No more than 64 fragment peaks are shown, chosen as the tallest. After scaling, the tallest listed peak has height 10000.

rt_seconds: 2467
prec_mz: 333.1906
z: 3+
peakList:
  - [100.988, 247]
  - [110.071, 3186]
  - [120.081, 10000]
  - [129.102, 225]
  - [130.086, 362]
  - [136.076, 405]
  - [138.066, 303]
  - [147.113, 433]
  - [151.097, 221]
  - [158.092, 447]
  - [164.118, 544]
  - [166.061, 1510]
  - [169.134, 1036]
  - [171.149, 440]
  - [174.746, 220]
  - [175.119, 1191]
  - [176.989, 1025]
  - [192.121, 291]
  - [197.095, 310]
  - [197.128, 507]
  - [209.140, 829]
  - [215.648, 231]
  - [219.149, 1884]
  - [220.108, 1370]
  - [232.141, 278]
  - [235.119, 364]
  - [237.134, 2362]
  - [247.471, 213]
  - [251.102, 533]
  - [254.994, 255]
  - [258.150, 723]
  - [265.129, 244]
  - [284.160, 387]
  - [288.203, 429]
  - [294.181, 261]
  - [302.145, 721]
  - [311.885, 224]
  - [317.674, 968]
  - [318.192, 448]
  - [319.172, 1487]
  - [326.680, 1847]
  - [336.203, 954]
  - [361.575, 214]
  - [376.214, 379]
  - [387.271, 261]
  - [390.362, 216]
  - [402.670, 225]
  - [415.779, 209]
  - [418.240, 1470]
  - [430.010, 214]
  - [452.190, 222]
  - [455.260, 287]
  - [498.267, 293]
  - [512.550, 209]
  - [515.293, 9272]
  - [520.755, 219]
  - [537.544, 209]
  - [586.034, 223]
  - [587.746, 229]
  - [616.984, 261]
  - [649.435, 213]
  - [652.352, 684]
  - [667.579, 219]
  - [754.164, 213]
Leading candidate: FVVHPVSGR - almost certain, 99%
Molecular formula: C46H72N14O11; Calculated monoisotopic mass: 996.5505 Da; Precursor mass error: -0.5 ppm; Bond coverage: 7 of 8; Protein match: valine--tRNA ligase (CHLRE_12g537100v5, A0A2K3D577); Organism: Chlamydomonas reinhardtii
Explained peaks: y1 = 175.12 | y2 = 232.14 | y3 = 319.17 | y4 = 418.24 | y5 = 515.29 | y5 2+ = 258.15 | y6 = 652.35 | y6 2+ = 326.68 | y7 2+ = 376.21 | y1-NH3 = 158.09 | y3-NH3 = 302.15 | y5-NH3 = 498.27 | y6-H2O 2+ = 317.67 | a2 = 219.15 | internal-PV-CO = 169.13 | internal-PV = 197.13 | internal-VH-CO = 209.14 | internal-HP = 235.12 | internal-VH = 237.13 | internal-PVS = 284.16 | internal-VVH = 336.20 | immonium H = 110.07 | immonium F = 120.08

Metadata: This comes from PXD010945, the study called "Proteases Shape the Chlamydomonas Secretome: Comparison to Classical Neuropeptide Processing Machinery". The material is from Chlamydomonas reinhardtii. Experimental condition: material: soluble secretome of mating gametes; extract: SDS-PAGE gel slice, tryptic digest. The digest was prepared with trypsin. The measurements were made on Orbitrap Fusion.